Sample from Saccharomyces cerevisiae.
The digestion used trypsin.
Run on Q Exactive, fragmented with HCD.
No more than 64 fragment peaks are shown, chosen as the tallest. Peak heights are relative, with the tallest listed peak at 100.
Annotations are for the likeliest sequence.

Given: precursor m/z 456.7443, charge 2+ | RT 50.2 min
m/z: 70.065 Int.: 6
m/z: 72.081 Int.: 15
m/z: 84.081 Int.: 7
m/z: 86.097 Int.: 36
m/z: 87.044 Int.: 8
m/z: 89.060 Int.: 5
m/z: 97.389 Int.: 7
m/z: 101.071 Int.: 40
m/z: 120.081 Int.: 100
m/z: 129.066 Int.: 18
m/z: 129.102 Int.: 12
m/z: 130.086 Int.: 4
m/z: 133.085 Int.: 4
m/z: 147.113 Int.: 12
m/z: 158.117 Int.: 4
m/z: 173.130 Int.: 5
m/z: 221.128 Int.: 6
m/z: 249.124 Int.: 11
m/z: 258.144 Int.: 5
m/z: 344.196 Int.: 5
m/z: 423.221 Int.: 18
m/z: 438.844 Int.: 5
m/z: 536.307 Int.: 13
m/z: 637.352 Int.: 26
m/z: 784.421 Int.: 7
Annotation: y1 +K 147.113; y3 +FE 423.221; y4 +L 536.307; y5 +T 637.352; y6 +F 784.421; b2 +GA 129.066; y1-H2O 129.102; y1-NH3 130.086; y2-H2O 258.144; a2 101.071; internal FT-CO 221.128; internal FT 249.124; K-NH3 immonium 84.081; L/I immonium 86.097; F immonium 120.081
ID: GAFTLFEK
Match confidence: firm
Elemental formula: C44H65N9O12
Calculated mass: 911.4753 Da
Precursor mass error: -1.3 ppm
From protein: Ribonuclease P protein component, mitochondrial (RPM2, Q02773)
Location: 972-979
Residues the ladder does not order: G1-A2, F6-E7